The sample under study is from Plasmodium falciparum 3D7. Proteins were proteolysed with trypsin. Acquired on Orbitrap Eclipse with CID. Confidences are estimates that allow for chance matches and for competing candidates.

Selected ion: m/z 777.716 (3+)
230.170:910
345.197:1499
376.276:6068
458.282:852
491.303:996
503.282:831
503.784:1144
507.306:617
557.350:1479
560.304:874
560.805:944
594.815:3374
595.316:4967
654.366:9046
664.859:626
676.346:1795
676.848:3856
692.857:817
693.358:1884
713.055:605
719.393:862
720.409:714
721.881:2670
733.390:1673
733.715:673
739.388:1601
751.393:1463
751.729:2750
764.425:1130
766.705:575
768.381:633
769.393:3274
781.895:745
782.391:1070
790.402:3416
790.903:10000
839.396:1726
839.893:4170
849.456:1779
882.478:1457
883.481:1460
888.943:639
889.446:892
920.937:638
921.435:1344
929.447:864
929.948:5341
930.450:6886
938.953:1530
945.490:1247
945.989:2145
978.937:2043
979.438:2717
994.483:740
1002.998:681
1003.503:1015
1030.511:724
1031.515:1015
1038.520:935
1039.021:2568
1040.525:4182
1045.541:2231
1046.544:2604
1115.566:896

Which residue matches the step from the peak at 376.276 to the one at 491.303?
The match is aspartate (D): gap 115.027, residue mass 115.027.

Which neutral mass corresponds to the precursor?
2330.126 Da [(m/z − 1.00728) × 3].

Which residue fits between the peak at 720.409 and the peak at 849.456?
Between the peaks lies a gap of 129.047, matching glutamate (E), for which the residue mass is 129.043.

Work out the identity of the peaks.
230.170 -> cleaved tag, 345.197 -> b1, 376.276 -> y1, 458.282 -> b2, 491.303 -> y2, 503.282 -> b6^2, 557.350 -> b3, 560.304 -> b7^2, 560.805 -> b7^2 13C, 594.815 -> b8-H3PO4^2, 595.316 -> b8-H3PO4^2 13C, 654.366 -> y3, 676.346 -> b9-H3PO4^2, 692.857 -> y9-H3PO4^2, 720.409 -> b4, 769.393 -> y4, 790.402 -> b11-H3PO4^2, 839.396 -> b11^2, 849.456 -> b5, 882.478 -> y5, 883.481 -> y5 13C, 929.447 -> b13-H3PO4^2, 1045.541 -> y6, 1046.544 -> y6 13C

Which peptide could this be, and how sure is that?
[+229.1629]-DIVYERNS[+79.9663]YIDYDK[+229.1629], 99%

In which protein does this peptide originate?
RNA-binding protein, putative (PF3D7_1110400, Q8IIQ7), residues 1362 to 1375.

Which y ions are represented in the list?
y1, y2, y3, y4, y5 and y6.